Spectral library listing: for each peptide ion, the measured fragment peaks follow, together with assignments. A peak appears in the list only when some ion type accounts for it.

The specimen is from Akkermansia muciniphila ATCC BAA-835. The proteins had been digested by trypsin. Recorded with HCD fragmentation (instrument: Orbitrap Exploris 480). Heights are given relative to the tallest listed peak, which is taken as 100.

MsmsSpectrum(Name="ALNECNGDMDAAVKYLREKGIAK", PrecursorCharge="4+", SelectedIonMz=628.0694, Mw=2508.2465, msms={102.055: (7.8, "imm(E)"), 104.053: (12.7, "imm(M)"), 129.102: (22.1, "y1-H2O"), 147.112: (8.2, "y1"), 157.133: (100.0, "a2"), 185.129: (33.4, "b2"), 216.098: (23.3, "int. NE-CO"), 218.150: (6.6, "y2"), 226.083: (11.8, "int. NE-H2O"), 228.134: (6.6, "int. LN"), 244.093: (32.7, "int. NE"), 299.172: (10.2, "b3"), 347.100: (8.3, "int. NEC"), 388.257: (5.0, "y4"), 482.965: (6.2, "y13 3+"), 539.323: (7.5, "y9 2+"), 564.991: (6.9, "y15 3+"), 603.364: (6.2, "y10 2+"), 622.337: (12.0, "y17 3+"), 652.909: (9.0, "y11 2+"), 660.354: (10.5, "y18 3+"), 688.428: (15.3, "y12 2+"), 694.686: (13.0, "y19 3+"), 723.945: (29.9, "y13 2+"), 775.717: (4.7, "y21 3+"), 781.460: (31.0, "y14 2+"), 846.981: (30.8, "y15 2+"), 904.496: (14.9, "y16 2+"), 933.003: (37.6, "y17 2+"), 981.510: (6.0, "y18-NH3 2+"), 990.019: (24.9, "y18 2+"), 1033.010: (9.8, "y19-NH3 2+"), 1041.532: (37.7, "y19 2+"), 1077.643: (5.4, "y9")})
Confidence in the match: 0.99

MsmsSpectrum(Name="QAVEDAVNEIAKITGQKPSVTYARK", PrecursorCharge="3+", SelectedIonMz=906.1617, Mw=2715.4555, msms={101.071: (3.9, "a1"), 102.055: (2.5, "imm(E)"), 129.102: (11.4, "y1-H2O"), 172.108: (12.2, "a2"), 182.092: (5.7, "b2-H2O"), 183.076: (2.7, "b2-NH3"), 200.103: (19.5, "b2"), 281.161: (3.5, "b3-H2O"), 282.144: (8.0, "b3-NH3"), 299.171: (15.2, "b3"), 344.146: (3.2, "int. VED"), 410.203: (3.3, "b4-H2O"), 411.187: (2.9, "b4-NH3"), 428.213: (3.8, "b4"), 461.262: (3.5, "y8 2+"), 525.228: (4.9, "b5-H2O"), 526.215: (9.5, "b5-NH3"), 597.252: (8.8, "b6-NH3"), 614.278: (3.3, "b6"), 638.364: (2.8, "y5"), 668.372: (4.1, "y12 2+"), 696.322: (3.1, "b7-NH3"), 724.914: (3.5, "y13 2+"), 725.417: (4.4, "y13 2+ isotope"), 788.959: (3.7, "y14 2+"), 863.473: (3.1, "y24 3+"), 881.019: (5.7, "y16 2+"), 889.479: (4.6, "b17-H2O 2+"), 900.155: (38.3, "parent-H2O 3+"), 900.488: (100.0, "parent-NH3 3+"), 921.516: (36.2, "y8"), 945.544: (4.5, "y17 2+"), 994.055: (3.0, "y18-NH3 2+"), 1002.566: (22.0, "y18 2+"), 1049.611: (4.3, "y9"), 1052.106: (13.7, "y19 2+"), 1087.627: (13.3, "y20 2+"), 1136.618: (3.0, "y21-NH3 2+"), 1145.133: (16.2, "y21 2+"), 1145.635: (25.4, "y21 2+ isotope"), 1200.649: (3.0, "y22-H2O 2+"), 1201.148: (5.5, "y22-NH3 2+"), 1209.654: (23.6, "y22 2+"), 1210.157: (38.6, "y22 2+ isotope"), 1234.688: (5.1, "y11"), 1259.193: (18.8, "y23 2+"), 1294.719: (3.5, "y24 2+"), 1335.737: (7.5, "y12"), 1448.814: (3.0, "y13")})
Confidence in the match: 0.99